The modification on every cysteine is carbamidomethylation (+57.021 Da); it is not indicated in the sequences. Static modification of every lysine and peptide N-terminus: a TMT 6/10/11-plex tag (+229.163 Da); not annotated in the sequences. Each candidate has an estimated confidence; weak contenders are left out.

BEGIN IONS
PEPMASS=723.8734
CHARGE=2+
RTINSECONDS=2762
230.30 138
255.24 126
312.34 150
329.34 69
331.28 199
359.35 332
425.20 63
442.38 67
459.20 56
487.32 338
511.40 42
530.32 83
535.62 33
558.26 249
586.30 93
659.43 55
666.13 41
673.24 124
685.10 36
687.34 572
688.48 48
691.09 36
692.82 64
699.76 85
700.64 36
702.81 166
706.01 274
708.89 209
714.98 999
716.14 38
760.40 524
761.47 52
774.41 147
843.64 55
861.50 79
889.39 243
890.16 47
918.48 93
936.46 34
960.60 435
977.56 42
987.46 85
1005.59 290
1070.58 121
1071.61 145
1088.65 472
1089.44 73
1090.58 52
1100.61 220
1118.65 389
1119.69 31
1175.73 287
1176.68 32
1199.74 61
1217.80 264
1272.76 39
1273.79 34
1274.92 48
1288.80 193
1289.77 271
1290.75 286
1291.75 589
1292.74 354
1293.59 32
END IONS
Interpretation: EQAESSGSLGPR (prob. 99%)
PTMs: only the fixed ones | Chemical formula: C56[13C]4H100N17[15N]O23 | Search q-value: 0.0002 | Observed mass: 1445.732 Da | Order not fixed by the main ion series: none
Identified fragments:
| m/z | ion |
|---|---|
| 255.24 | y2-NH3 |
| 312.34 | y3-NH3 |
| 329.34 | y3 |
| 331.28 | a1 |
| 359.35 | b1 |
| 425.20 | y4-NH3 |
| 442.38 | y4 |
| 459.20 | a2 |
| 487.32 | b2 |
| 511.40 | y5-H2O |
| 530.32 | a3 |
| 558.26 | b3 |
| 586.30 | y6 |
| 659.43 | a4 |
| 673.24 | y7 |
| 687.34 | b4 |
| 688.48 | b4 isotope |
| 714.98 | prec-H2O++ |
| 760.40 | y8 |
| 761.47 | y8 isotope |
| 774.41 | b5 |
| 843.64 | b6-H2O |
| 861.50 | b6 |
| 889.39 | y9 |
| 918.48 | b7 |
| 960.60 | y10 |
| 977.56 | a8 |
| 987.46 | b8-H2O |
| 1005.59 | b8 |
| 1070.58 | y11-H2O |
| 1071.61 | y11-NH3 |
| 1088.65 | y11 |
| 1100.61 | b9-H2O |
| 1118.65 | b9 |
| 1119.69 | b9 isotope |
| 1175.73 | b10 |
| 1176.68 | b10 isotope |
| 1272.76 | b11 |
| 1273.79 | b11 isotope |

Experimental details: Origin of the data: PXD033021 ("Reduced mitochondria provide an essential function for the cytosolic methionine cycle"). Sample organism: Paratrimastix pyriformis. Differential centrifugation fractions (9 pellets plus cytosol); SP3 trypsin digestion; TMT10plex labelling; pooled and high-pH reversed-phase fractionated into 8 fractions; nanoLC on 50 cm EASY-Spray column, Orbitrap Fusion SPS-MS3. The sample: material: cells; tmt channels: differential centrifugation subcellular fractions (LOPIT). enzyme=trypsin. Instrument: Orbitrap Fusion (fragmentation by CID). The fragment scans are low resolution (about ±0.5 m/z).